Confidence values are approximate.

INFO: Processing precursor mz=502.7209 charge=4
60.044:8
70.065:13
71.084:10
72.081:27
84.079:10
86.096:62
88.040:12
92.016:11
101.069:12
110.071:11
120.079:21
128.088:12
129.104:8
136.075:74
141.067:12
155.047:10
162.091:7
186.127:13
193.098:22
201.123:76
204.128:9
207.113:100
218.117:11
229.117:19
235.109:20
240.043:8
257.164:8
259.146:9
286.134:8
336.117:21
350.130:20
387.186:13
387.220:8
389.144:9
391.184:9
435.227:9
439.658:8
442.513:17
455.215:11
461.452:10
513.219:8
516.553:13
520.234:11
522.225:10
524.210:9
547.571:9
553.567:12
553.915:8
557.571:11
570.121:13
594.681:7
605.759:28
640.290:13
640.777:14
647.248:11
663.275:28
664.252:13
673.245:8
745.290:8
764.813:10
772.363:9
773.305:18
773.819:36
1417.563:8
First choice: SFDIGYDGEDHHIMS[+27.9949]EK, leaning, 70%; or SFDIGYDGEDHHIMSEK[+27.9949], doubtful, 10%
Localization is not certain.
From protein: Uncharacterized protein (HFX_5226, I3R9Z8) | Location: 41-57 | Taxon: Haloferax mediterranei
Matched peaks (top candidate):
mz,ion
60.044,a1
84.079,Imm-K-NH3
86.096,Imm-L/I
88.040,Imm-D
110.071,Imm-H
120.079,Imm-F
136.075,Imm-Y
201.123,int. DI-CO
207.113,a2
229.117,int. DI
235.109,b2
336.117,int. GYD
350.130,b3
391.184,y3
442.513,y11³⁺
455.215,y7²⁺
520.234,b5
522.225,y4
553.567,y14³⁺
605.759,y10²⁺
663.275,y11²⁺
764.813,y13-NH3²⁺
772.363,y6
773.305,y13²⁺

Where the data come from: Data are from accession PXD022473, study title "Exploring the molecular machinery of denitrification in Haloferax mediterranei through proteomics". Source species: Haloferax mediterranei ATCC 33500. Sample conditions: strain: R-4 (ATCC 33500); material: membrane fraction (detergent micelles); genotype: wild type; treatment: anaerobic with 50 mM nitrate (denitrifying); time: 6 days anaerobic incubation; medium: 20% salt water with 0.5% yeast extract; extract: Triton X-100 solubilised membrane proteins; method: reversed-phase peptide LC, positive ESI QTOF, Auto MS/MS. Protease: trypsin. MS2 fragmentation method: CID.